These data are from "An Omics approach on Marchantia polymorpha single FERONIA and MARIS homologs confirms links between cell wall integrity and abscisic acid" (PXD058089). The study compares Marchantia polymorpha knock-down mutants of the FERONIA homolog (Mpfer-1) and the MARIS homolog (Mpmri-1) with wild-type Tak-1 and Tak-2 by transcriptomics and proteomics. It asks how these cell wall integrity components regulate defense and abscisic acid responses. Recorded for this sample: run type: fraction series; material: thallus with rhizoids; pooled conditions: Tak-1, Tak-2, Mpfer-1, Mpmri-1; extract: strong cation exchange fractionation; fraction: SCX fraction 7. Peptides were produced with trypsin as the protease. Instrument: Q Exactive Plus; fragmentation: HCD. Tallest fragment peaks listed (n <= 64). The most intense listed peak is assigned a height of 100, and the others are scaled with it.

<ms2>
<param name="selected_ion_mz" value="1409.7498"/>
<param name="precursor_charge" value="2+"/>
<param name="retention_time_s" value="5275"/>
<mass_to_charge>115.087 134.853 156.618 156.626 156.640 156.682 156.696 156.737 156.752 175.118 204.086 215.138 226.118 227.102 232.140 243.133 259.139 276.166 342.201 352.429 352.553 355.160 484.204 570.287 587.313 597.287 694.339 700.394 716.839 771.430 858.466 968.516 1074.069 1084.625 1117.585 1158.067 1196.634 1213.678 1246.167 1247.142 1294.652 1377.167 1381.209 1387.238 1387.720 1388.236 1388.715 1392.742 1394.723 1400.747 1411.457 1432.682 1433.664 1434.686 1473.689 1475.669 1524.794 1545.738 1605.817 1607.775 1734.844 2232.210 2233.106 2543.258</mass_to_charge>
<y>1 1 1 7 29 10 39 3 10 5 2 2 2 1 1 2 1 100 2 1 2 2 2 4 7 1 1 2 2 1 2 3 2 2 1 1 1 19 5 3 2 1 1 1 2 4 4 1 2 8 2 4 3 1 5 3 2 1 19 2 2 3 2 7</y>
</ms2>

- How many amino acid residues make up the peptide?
  27 amino acid residues.

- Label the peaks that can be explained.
  y1 at 175.118 | y2 at 276.166 | y5 at 587.313 | y6 at 700.394 | y7 at 771.430 | y8 at 858.466 | y10 at 1084.625 | y11 at 1213.678 | y18 2+ at 968.516 | y20 2+ at 1074.069 | y21 2+ at 1117.585 | y23 2+ at 1196.634 | y24 2+ at 1246.167 | b13 at 1294.652 | b16 at 1605.817 | b17 at 1734.844 | b22 at 2232.210 | y2-NH3 at 259.139 | y5-NH3 at 570.287 | prec-H2O 2+ at 1400.747 | internal-EL-CO at 215.138 | internal-EL at 243.133

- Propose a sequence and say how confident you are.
  - VVEVASSPNAPSRPVDELLSAIPVDTR, probability 99%

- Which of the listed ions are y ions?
  y1, y2, y5, y6, y7, y8, y10, y11, y18, y20, y21, y23 and y24.

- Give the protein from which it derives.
  NAD(P)-binding domain-containing protein (AXG93_960s1210, A0A176VIE5), residues 413 to 439.

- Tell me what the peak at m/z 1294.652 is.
  The peak at m/z 1294.652 belongs to b13, i.e. the first 13 residues (VVEVASSPNAPSR), charge 1+.